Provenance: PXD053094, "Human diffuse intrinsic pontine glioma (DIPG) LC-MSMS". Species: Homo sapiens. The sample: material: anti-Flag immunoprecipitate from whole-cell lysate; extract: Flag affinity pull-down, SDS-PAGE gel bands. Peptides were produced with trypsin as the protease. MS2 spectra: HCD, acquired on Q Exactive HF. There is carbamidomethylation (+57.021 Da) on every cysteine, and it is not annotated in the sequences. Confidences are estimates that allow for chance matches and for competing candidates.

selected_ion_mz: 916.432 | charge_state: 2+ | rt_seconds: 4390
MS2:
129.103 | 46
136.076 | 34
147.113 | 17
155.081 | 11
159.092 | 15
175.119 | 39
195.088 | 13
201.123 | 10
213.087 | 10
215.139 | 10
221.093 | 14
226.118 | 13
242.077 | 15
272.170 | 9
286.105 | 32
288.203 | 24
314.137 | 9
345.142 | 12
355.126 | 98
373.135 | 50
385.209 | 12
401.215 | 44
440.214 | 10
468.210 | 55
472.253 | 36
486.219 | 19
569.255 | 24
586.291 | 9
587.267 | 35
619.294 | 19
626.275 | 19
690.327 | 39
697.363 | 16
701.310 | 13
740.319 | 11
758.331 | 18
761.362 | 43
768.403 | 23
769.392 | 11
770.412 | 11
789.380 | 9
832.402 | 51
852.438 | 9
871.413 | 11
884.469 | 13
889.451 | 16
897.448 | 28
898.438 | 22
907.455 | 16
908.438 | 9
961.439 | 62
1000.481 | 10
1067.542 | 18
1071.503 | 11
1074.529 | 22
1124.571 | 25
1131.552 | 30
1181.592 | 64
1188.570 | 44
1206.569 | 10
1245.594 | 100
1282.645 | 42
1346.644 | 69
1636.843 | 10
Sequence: [Acetyl]-ADGSLTGGGLEAAAM[Oxidation]APER (confidence 99%)
Mods: acetylation on the N-terminus and oxidation on M15
Matched intensity: 75%
Bond coverage: 15 of 18
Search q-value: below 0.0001
Assignments: y1+ at 175.119, y3+ at 401.215, y4+ at 472.253, y5+ at 619.294, y6+ at 690.327, y7+ at 761.362, y8+ at 832.402, y9+ at 961.439, y10+ at 1074.529, y11+ at 1131.552, y12+ at 1188.570, y13+ at 1245.594, y14+ at 1346.644, b3+ at 286.105, b4+ at 373.135, b5+ at 486.219, b6+ at 587.267, b8+ at 701.310, b9+ at 758.331, b10+ at 871.413, b12+ at 1071.503, y7-CH4SO+ at 697.363, y8-CH4SO+ at 768.403, y9-CH4SO+ at 897.448, y12-CH4SO+ at 1124.571, y13-CH4SO+ at 1181.592, y14-CH4SO+ at 1282.645, b4-H2O+ at 355.126, b5-H2O+ at 468.210, b6-H2O+ at 569.255, b7-H2O+ at 626.275, b9-H2O+ at 740.319, a4+ at 345.142, internal-SL at 201.123, internal-LT at 215.139, internal-LEAA at 385.209